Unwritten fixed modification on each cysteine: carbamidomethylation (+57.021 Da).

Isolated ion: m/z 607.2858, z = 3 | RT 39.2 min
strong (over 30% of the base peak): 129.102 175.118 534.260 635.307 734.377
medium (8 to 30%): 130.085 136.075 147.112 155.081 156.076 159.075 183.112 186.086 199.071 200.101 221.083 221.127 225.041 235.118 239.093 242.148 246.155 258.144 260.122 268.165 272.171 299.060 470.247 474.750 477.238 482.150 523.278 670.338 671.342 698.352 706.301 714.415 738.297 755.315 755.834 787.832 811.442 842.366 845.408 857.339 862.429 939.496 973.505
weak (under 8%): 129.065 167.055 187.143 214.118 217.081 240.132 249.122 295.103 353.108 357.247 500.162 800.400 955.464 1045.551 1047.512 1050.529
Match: EDGSEVGVGGAQVTGSNTR
P(correct): 90%
PTMs: none | Elemental formula: C71H118N24O32 | Precursor mass error: +0.6 ppm | Measured neutral mass: 1818.836 Da | Order not fixed by the main ion series: E1-V8, G9-A11, S16-T18
Annotation: y1 175.118, internal GGA 186.086, internal GVG 214.118, a2 217.081, internal VTG-H2O 240.132, internal VTG 258.144, y4 477.238, b5-H2O 500.162, y5 534.260, y6 635.307, y7 734.377, b8-H2O 755.315, y8-NH3 845.408, y8 862.429, y11 1047.512

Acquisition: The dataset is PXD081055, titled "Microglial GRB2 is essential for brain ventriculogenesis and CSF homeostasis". This one is from Mus musculus. Recorded for this sample: material: whole brain; genotype: wild type (Grb2 fl/fl control). The digesting enzyme was trypsin. Measured on Q Exactive Plus (HCD).